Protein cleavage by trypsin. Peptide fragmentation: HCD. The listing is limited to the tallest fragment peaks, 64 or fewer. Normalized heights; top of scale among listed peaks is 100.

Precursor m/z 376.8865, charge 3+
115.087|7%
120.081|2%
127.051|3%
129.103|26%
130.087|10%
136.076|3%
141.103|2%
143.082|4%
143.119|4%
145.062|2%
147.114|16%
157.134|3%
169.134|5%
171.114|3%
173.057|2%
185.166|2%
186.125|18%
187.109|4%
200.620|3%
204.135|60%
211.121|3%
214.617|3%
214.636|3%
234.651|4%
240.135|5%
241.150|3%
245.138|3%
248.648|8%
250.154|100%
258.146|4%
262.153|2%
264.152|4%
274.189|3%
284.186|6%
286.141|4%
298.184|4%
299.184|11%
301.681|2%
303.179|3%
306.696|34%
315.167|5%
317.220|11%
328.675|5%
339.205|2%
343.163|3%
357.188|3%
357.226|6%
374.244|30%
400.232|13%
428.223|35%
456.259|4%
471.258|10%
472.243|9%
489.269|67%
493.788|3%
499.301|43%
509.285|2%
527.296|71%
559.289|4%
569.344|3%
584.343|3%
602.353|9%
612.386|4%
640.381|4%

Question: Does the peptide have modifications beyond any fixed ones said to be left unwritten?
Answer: Yes. To be listed: deamidation on N7.

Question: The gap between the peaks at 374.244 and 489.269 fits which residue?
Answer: The residue matching the gap of 115.025 is asparagine (N) with deamidation, residue mass 115.027.

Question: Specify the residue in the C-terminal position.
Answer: It is lysine (K).

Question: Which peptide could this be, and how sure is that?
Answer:
- AAREVLN(deam)GLGK - 0.99

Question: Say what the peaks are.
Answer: a2 (115.087); y1-H2O (129.103); y1-NH3 (130.087); b2 (143.082); internal-GL-CO (143.119); internal-N(deam)G-CO (145.062); y1 (147.114); internal-GL (171.114); internal-N(deam)G (173.057); y2-H2O (186.125); y2-NH3 (187.109); y2 (204.135); b4²⁺ (214.617); y5²⁺ (245.138); b5²⁺ (264.152); internal-LN(deam)G (286.141); b3 (299.184); y6²⁺ (301.681); y3 (317.220); internal-N(deam)GLG (343.163); internal-ARE (357.188); y4 (374.244); a4 (400.232); b4 (428.223); internal-AREV (456.259); y5-NH3 (472.243); y5 (489.269); y9²⁺ (493.788); a5 (499.301); b5-H2O (509.285); b5 (527.296); y6 (602.353); a6 (612.386); b6 (640.381)